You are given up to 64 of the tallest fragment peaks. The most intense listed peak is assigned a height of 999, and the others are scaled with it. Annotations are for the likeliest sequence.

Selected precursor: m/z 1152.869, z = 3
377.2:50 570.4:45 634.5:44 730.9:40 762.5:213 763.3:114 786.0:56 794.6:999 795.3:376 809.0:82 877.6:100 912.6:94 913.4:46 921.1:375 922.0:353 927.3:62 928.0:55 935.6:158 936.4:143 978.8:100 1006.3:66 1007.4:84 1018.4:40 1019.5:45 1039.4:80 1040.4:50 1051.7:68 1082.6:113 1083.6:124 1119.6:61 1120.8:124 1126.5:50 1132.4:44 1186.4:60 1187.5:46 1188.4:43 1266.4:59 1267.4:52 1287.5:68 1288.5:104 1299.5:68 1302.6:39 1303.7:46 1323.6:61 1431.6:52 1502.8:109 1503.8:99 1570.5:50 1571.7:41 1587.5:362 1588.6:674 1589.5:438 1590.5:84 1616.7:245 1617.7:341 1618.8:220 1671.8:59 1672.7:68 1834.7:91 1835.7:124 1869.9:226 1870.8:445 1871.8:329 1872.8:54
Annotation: 377.2 = b1; 794.6 = y15^2; 809.0 = b15^2; 912.6 = b8 or y18-NH3^2; 921.1 = y18^2; 935.6 = b18^2; 1082.6 = b10; 1302.6 = b12; 1431.6 = b13; 1502.8 = b14; 1503.8 = b14 13C; 1570.5 = y15-NH3; 1571.7 = y15-NH3 13C; 1587.5 = y15; 1616.7 = b15; 1869.9 = b18
Candidate peptides:
* (+229.16)-FPPLGGGGGIGYEANPGVPPATM(+15.99)SGSM(+15.99)MGSDMR 20%
* (+229.16)-FPPLGGGGGIGYEANPGVPPATM(+15.99)SGSMM(+15.99)GSDMR 20%
* (+229.16)-FPPLGGGGGIGYEANPGVPPATM(+15.99)SGSMMGSDM(+15.99)R 15%
* (+229.16)-FPPLGGGGGIGYEANPGVPPATMSGSM(+15.99)M(+15.99)GSDMR 10%
Same sequence; the site is what is uncertain.

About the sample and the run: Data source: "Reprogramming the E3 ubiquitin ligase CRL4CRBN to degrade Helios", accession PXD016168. Species: Homo sapiens. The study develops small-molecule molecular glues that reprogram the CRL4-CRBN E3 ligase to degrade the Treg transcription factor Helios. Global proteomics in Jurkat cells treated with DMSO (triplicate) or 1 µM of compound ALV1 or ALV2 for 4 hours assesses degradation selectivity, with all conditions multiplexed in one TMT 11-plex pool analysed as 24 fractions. Recorded for this sample: run type: fraction series; strain: Jurkat; material: cells; health: T-cell acute lymphoblastic leukemia cell line; time: 4 hours; tmt channels: vehicle (DMSO) x3, ALV1 1 µM, ALV2 1 µM; fraction: 4. Digestion was done with trypsin. The measurements used Orbitrap Fusion Lumos as the mass spectrometer and CID for fragmentation. The fragment scans are low resolution (about ±0.5 m/z).